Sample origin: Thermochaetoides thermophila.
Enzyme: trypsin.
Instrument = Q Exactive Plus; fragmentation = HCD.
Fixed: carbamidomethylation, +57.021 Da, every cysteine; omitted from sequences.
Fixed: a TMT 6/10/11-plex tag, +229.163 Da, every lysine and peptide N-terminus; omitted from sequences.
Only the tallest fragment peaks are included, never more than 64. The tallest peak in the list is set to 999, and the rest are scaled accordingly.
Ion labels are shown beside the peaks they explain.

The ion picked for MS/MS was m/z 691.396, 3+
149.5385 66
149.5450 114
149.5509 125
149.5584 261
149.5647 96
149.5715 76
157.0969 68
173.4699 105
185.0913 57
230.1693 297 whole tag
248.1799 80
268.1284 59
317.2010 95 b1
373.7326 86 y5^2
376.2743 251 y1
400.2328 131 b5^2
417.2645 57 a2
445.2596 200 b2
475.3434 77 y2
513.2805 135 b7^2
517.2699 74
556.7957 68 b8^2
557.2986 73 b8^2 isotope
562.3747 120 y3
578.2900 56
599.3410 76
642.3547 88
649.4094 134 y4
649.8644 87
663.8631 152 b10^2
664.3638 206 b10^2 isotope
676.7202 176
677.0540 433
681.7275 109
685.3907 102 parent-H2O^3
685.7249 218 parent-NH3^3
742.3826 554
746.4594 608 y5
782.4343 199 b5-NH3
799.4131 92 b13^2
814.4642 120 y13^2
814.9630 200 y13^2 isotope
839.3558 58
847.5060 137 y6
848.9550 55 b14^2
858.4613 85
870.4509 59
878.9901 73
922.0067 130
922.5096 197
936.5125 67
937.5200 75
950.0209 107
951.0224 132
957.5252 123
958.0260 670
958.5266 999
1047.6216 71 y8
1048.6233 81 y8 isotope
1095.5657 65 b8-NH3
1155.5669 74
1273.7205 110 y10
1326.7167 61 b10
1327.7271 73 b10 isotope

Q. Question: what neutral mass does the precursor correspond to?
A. 2071.166 Da, from (m/z − 1.00728) × 3.

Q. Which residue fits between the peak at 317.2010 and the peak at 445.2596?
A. The gap is 128.0586, which matches glutamine (Q), residue mass 128.0586.

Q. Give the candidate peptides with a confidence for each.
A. SQPTRPESITPSSVK
Probability: 0.99
Alternative assignments: -

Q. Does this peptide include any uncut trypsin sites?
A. No.